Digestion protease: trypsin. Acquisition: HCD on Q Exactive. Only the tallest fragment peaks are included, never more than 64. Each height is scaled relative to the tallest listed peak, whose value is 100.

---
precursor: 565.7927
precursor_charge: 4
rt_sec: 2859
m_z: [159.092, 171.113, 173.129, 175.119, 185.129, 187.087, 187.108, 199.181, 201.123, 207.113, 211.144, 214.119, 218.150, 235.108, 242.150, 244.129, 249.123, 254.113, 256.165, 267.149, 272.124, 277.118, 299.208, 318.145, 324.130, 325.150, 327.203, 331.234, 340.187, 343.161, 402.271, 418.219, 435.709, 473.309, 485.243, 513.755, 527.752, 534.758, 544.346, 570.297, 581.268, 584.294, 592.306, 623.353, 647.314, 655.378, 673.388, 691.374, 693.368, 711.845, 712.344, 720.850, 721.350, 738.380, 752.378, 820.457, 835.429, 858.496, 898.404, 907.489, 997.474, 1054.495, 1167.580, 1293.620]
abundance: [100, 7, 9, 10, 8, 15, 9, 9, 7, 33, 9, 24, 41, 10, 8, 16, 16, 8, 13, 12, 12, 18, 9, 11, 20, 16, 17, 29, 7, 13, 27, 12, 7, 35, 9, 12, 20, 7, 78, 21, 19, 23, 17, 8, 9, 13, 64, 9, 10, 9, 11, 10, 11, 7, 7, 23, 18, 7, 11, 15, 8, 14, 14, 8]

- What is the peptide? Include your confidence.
  N[Deamidated]AHKEPGYVGLWSFEAAALAK [0.95]

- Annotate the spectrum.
  159.092: W immonium; 544.346: y6; 673.388: y7; 218.150: y2; 473.309: y5; 207.113: internal-SF-CO; 331.234: y3; 402.271: y4; 214.119: internal-AAA; 584.294: b11 2+; 820.457: y8; 527.752: b10 2+; 324.130: b3; 581.268: b5; 277.118: internal-FE; 327.203: internal-AAAL; 249.123: internal-FE-CO; 907.489: y9; 1167.580: b11; 1054.495: b10; 343.161: internal-EAAA; 256.165: internal-AAL; 655.378: y7-H2O; 272.124: internal-EAA; 318.145: internal-PGY; 712.344: b13-H2O 2+ isotope; 898.404: b8; 721.350: b13 2+ isotope; 720.850: b13 2+; 235.108: internal-SF; 711.845: b13-H2O 2+; 997.474: b9; 185.129: internal-AL; 254.113: internal-EAA-H2O; 171.113: internal-GL; 201.123: y2-NH3

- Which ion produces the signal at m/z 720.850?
  The signal at m/z 720.850 is annotated b13 2+: the first 13 residues (NAHKEPGYVGLWS), charge 2+.